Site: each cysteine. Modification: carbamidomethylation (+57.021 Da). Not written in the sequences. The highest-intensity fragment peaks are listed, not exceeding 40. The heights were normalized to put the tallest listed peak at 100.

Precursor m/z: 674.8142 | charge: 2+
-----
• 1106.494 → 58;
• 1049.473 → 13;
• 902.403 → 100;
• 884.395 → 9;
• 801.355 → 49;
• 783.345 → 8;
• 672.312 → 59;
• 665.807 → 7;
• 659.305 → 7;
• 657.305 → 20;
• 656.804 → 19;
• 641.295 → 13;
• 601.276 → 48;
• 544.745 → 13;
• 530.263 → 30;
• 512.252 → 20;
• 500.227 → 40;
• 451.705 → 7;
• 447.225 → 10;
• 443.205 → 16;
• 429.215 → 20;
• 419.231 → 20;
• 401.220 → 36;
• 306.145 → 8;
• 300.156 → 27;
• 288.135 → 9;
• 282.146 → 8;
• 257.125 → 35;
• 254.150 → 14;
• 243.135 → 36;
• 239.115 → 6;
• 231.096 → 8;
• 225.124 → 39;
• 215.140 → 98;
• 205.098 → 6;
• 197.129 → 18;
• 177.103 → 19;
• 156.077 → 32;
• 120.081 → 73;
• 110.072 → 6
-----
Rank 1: ELGFTEATGWTH - 0.99
Molecular formula: C61H85N15O20
Calculated mass: 1347.6095 Da
Cleavages seen: 10 of 11
Protein: Lysyl oxidase homolog 3 (LOXL3, P58215)
Position in protein: 85-96
Taxon: Homo sapiens
Residues whose order the peaks leave open: E1-L2
Annotation:
-----
• 1106.494 → 58 <y10>;
• 1049.473 → 13 <y9>;
• 902.403 → 100 <y8>;
• 884.395 → 9 <y8-H2O>;
• 801.355 → 49 <y7>;
• 783.345 → 8 <y7-H2O>;
• 672.312 → 59 <y6>;
• 665.807 → 7 <precursor-H2O++>;
• 659.305 → 7 <b6-H2O>;
• 657.305 → 20 <?>;
• 656.804 → 19 <?>;
• 641.295 → 13 <?>;
• 601.276 → 48 <y5>;
• 544.745 → 13 <y10-H2O++>;
• 530.263 → 30 <b5-H2O>;
• 512.252 → 20 <?>;
• 500.227 → 40 <y4>;
• 451.705 → 7 <y8++>;
• 447.225 → 10 <b4>;
• 443.205 → 16 <y3>;
• 429.215 → 20 <b4-H2O>;
• 419.231 → 20 <a4>;
• 401.220 → 36 <?>;
• 306.145 → 8 <internal GFT>;
• 300.156 → 27 <b3>;
• 288.135 → 9 <internal WT>;
• 282.146 → 8 <b3-H2O>;
• 257.125 → 35 <y2>;
• 254.150 → 14 <?>;
• 243.135 → 36 <b2>;
• 239.115 → 6 <y2-H2O>;
• 231.096 → 8 <internal TE>;
• 225.124 → 39 <b2-H2O>;
• 215.140 → 98 <a2>;
• 205.098 → 6 <internal GF>;
• 197.129 → 18 <?>;
• 177.103 → 19 <internal GF-CO>;
• 156.077 → 32 <y1>;
• 120.081 → 73 <F immonium>;
• 110.072 → 6 <H immonium>
-----

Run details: organism=Homo sapiens. Fragmentation = HCD.